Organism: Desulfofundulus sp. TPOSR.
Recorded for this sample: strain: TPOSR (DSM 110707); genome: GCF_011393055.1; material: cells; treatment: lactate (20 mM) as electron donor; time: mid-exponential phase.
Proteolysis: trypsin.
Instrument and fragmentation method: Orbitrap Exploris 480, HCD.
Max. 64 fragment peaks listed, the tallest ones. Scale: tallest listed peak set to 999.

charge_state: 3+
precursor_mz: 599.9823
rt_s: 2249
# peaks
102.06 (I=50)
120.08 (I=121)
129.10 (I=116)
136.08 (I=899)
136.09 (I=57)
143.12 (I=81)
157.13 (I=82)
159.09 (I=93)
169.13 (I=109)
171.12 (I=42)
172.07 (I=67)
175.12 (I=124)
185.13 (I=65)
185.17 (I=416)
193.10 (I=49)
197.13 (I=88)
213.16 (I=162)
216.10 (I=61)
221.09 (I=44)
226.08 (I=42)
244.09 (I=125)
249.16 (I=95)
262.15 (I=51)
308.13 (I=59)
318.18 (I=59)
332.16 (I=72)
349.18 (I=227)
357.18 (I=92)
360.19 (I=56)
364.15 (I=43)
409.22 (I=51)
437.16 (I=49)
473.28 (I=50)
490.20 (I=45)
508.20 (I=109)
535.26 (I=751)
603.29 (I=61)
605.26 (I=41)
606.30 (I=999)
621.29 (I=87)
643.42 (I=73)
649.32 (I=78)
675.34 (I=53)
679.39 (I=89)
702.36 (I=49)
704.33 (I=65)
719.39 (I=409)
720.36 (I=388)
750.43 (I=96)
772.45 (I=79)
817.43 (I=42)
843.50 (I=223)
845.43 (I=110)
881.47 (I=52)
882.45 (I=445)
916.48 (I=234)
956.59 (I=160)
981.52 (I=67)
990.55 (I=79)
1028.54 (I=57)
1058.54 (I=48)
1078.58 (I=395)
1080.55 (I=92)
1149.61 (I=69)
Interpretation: LVSGYEAPVYIAWSSR
Match confidence: 99%
Next best: none in contention
PTMs: none | Elemental formula: C84H124N20O24 | Monoisotopic mass: 1796.9097 Da | Explained intensity: 71% | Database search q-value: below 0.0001 | Measured neutral mass: 1796.925 Da | Order not fixed by the main ion series: L1-V2, S3-E6
Peaks accounted for: 102.06 -> imm. E, 136.08 -> imm. Y, 157.13 -> internal IA-CO, 159.09 -> imm. W, 169.13 -> internal PV-CO, 175.12 -> y1, 185.13 -> internal IA, 185.17 -> a2, 193.10 -> internal GY-CO, 197.13 -> internal PV, 213.16 -> b2, 221.09 -> internal GY, 262.15 -> y2, 308.13 -> internal SGY, 332.16 -> y3-NH3, 349.18 -> y3, 360.19 -> y6^2+, 364.15 -> internal YEA, 437.16 -> internal SGYE, 473.28 -> internal PVYI, 535.26 -> y4, 606.30 -> y5, 649.32 -> b6, 702.36 -> b7-H2O, 719.39 -> y6, 720.36 -> b7, 882.45 -> y7, 916.48 -> b9, 981.52 -> y8, 1078.58 -> y9, 1149.61 -> y10